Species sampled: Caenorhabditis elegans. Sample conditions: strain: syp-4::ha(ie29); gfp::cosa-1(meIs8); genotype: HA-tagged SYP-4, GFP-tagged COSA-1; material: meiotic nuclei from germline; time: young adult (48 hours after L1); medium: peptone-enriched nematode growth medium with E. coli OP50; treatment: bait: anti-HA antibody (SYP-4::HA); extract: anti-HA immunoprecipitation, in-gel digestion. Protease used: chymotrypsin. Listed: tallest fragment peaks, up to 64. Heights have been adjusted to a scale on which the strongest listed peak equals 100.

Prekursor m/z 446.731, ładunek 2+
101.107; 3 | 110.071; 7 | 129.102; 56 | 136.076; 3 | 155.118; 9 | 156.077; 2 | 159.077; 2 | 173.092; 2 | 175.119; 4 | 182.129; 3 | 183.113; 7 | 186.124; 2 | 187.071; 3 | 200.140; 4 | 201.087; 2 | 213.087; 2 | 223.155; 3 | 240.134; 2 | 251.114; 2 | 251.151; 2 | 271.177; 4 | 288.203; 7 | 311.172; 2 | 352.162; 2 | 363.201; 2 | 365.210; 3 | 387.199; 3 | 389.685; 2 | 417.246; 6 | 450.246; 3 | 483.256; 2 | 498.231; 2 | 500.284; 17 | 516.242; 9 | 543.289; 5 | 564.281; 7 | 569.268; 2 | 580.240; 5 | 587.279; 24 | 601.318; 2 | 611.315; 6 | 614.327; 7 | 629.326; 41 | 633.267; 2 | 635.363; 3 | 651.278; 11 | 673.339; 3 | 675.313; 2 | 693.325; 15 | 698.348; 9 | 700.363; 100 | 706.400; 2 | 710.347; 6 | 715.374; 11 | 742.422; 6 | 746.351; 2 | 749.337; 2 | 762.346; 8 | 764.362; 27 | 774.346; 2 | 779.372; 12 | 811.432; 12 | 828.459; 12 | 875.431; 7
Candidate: KAEM(ox)ELR
Match confidence: 0.50
Close rivals: KAEM(ox)ERL 0.40
Another sequence also explains some of the peaks.
Neutral mass: 891.447 Da
Peak labels under the best match:
101.107; 3 [a_1] | 110.071; 7 [?] | 129.102; 56 [?] | 136.076; 3 [?] | 155.118; 9 [?] | 156.077; 2 [?] | 159.077; 2 [?] | 173.092; 2 [?] | 175.119; 4 [y_1] | 182.129; 3 [b_2-H2O] | 183.113; 7 [b_2-NH3] | 186.124; 2 [?] | 187.071; 3 [?] | 200.140; 4 [b_2] | 201.087; 2 [?] | 213.087; 2 [?] | 223.155; 3 [?] | 240.134; 2 [?] | 251.114; 2 [?] | 251.151; 2 [?] | 271.177; 4 [y_2-NH3] | 288.203; 7 [y_2] | 311.172; 2 [b_3-H2O] | 352.162; 2 [?] | 363.201; 2 [?] | 365.210; 3 [?] | 387.199; 3 [?] | 389.685; 2 [?] | 417.246; 6 [y_3] | 450.246; 3 [?] | 483.256; 2 [?] | 498.231; 2 [?] | 500.284; 17 [y_4-CH4SO] | 516.242; 9 [?] | 543.289; 5 [?] | 564.281; 7 [y_4] | 569.268; 2 [?] | 580.240; 5 [?] | 587.279; 24 [?] | 601.318; 2 [?] | 611.315; 6 [?] | 614.327; 7 [?] | 629.326; 41 [y_5-CH4SO] | 633.267; 2 [?] | 635.363; 3 [?] | 651.278; 11 [?] | 673.339; 3 [?] | 675.313; 2 [y_5-H2O] | 693.325; 15 [y_5] | 698.348; 9 [?] | 700.363; 100 [y_6-CH4SO] | 706.400; 2 [?] | 710.347; 6 [?] | 715.374; 11 [?] | 742.422; 6 [?] | 746.351; 2 [y_6-H2O] | 749.337; 2 [?] | 762.346; 8 [?] | 764.362; 27 [y_6] | 774.346; 2 [?] | 779.372; 12 [?] | 811.432; 12 [?] | 828.459; 12 [?] | 875.431; 7 [?]